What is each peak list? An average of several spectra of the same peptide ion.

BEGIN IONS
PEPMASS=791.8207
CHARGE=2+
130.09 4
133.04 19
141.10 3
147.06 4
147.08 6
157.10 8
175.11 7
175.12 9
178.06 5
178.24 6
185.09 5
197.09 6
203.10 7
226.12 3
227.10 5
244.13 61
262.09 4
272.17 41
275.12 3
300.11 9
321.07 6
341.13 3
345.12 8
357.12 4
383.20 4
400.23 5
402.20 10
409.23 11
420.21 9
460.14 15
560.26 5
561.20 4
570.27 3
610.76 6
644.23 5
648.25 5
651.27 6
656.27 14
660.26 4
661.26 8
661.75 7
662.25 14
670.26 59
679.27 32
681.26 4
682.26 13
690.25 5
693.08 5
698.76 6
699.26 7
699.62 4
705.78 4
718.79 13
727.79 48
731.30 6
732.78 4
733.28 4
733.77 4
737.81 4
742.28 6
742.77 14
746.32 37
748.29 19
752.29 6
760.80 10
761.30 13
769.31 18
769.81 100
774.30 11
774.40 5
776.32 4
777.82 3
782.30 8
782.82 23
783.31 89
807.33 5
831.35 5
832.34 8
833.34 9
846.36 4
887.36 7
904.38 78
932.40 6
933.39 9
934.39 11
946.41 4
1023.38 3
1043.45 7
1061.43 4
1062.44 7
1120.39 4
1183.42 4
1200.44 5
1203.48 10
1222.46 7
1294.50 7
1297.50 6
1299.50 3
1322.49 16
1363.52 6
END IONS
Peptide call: TTC[Carbamidomethyl]C[Carbamidomethyl]RPSC[Carbamidomethyl]C[Carbamidomethyl]RPQ
Confidence: 99%
Share of listed intensity explained: 47% | Backbone bonds with an ion: 8 of 11 | Source protein: Keratin-associated protein 4-4 (KRTAP4-4, Q9BYR3) | Residues whose order the peaks leave open: C4-R5, S7-C8
Peaks accounted for: 147.08 [y1 +Q], 244.13 [y2 +P], 400.23 [y3 +R], 560.26 [y4 +C[Carbamidomethyl]], 807.33 [y6 +SC[Carbamidomethyl]], 904.38 [y7 +P], 610.76 [y9++ +C[Carbamidomethyl]R], 203.10 [b2 +TT], 679.27 [b5 +C[Carbamidomethyl]C[Carbamidomethyl]R], 776.32 [b6 +P], 1023.38 [b8 +SC[Carbamidomethyl]], 1183.42 [b9 +C[Carbamidomethyl]], 670.26 [b10++ +R], 718.79 [b11++ +P], 226.12 [y2-H2O], 227.10 [y2-NH3], 383.20 [y3-NH3], 887.36 [y7-NH3], 1043.45 [y8-NH3], 1203.48 [y9-NH3], 1363.52 [y10-NH3], 682.26 [y10-NH3++], 732.78 [y11-NH3++], 185.09 [b2-H2O], 345.12 [b3-H2O], 661.26 [b5-H2O], 662.25 [b5-NH3], 1322.49 [b10-NH3], 661.75 [b10-NH3++], 175.11 [a2], 651.27 [a5], 782.82 [p-H2O++], 783.31 [p-NH3++], 262.09 [int(TC[Carbamidomethyl])], 321.07 [int(C[Carbamidomethyl]C[Carbamidomethyl])], 133.04 [immonium C(cam)], 733.28 [y11-NH3++ isotope]

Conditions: Organism: Homo sapiens. Fragmentation was carried out by HCD.